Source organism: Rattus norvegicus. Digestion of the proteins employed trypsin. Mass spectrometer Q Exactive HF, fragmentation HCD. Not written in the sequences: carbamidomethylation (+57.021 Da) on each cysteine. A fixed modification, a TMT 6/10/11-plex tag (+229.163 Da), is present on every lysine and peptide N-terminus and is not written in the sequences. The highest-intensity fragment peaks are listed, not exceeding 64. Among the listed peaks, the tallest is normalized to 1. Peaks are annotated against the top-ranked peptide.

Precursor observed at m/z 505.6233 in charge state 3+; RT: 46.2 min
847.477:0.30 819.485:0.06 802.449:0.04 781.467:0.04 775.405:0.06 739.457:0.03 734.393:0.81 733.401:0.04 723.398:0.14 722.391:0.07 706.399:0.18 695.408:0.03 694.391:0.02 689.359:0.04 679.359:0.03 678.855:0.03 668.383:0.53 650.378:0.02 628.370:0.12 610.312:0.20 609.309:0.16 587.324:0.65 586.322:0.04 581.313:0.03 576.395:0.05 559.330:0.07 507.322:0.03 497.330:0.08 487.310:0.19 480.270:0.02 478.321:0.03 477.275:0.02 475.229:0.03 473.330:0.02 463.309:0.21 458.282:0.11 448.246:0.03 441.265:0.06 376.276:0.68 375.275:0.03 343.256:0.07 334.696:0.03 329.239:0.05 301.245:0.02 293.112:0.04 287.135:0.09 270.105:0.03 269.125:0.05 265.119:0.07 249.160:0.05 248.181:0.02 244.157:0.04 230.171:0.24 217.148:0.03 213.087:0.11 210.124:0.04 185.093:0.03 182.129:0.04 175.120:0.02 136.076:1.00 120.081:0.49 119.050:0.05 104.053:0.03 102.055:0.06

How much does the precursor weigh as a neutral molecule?
The calculation (m/z − 1.00728) × 3 returns 1513.848 Da.

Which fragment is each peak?
102.055 [E immonium], 120.081 [F immonium], 136.076 [Y immonium], 230.171 [intact tag], 244.157 [y(2)-18^2], 265.119 [internal YE-28], 293.112 [internal YE], 301.245 [a(1)], 329.239 [b(1)], 334.696 [y(3)^2], 376.276 [y(1)], 458.282 [b(2)], 487.310 [y(2)-18], 559.330 [a(3)], 587.324 [b(3)], 650.378 [y(3)-18], 668.383 [y(3)], 706.399 [a(4)], 734.393 [b(4)], 781.467 [y(4)], 819.485 [a(5)], 847.477 [b(5)]

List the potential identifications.
VEEFLYEK - 99%

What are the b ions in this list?
b1, b2, b3, b4 and b5.

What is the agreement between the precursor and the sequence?
Computed m/z 505.6217, giving +3.1 ppm error.

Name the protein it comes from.
Endophilin-B2 (Sh3glb2, Q5PPJ9), residues 72 to 79.

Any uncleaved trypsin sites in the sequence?
None were missed.